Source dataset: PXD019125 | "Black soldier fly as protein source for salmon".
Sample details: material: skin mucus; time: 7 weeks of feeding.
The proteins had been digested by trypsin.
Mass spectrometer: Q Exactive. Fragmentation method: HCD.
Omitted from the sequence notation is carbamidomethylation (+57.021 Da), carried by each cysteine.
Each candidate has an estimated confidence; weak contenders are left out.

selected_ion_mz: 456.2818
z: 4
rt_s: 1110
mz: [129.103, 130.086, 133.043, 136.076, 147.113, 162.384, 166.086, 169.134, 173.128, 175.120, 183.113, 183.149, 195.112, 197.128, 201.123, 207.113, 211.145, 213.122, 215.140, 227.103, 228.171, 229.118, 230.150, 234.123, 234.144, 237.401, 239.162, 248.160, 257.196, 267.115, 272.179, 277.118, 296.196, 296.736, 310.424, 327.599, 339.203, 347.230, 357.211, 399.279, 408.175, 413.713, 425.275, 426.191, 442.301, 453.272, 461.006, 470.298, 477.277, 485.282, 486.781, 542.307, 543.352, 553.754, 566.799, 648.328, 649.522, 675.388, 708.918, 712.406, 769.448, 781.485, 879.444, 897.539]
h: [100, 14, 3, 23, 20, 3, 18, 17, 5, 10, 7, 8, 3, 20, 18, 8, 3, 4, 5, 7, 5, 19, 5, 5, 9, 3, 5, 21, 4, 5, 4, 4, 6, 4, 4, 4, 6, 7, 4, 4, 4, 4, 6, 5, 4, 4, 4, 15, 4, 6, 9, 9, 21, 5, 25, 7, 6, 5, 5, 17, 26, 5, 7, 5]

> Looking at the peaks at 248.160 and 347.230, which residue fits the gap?
The match is valine (V): gap 99.070, residue mass 99.068.

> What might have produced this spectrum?
KVEIVEVKKPEPVVTK (99%)

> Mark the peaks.
129.103 (y1-H2O+) | 130.086 (y1-NH3+) | 147.113 (y1+) | 211.145 (b2-NH3+) | 215.140 (y4-NH3++) | 228.171 (b2+) | 230.150 (y2-H2O+) | 248.160 (y2+) | 272.179 (y5++) | 296.196 (internal-PVV) | 339.203 (b3-H2O+) | 347.230 (y3+) | 357.211 (b3+) | 442.301 (a4+) | 453.272 (b4-NH3+) | 470.298 (b4+) | 543.352 (y5+) | 769.448 (y7+) | 897.539 (y8+)

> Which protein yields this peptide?
Keratin, type I cytoskeletal 13 (LOC106564957, A0A1S3L7Q2), residues 395 to 410.

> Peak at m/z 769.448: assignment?
For m/z 769.448, the assignment is y7+: the last 7 residues (PEPVVTK), charge 1+.

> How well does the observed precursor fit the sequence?
Since the calculated m/z is 456.2817, the error works out to +0.3 ppm.

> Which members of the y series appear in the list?
y1, y2, y3, y5, y7 and y8.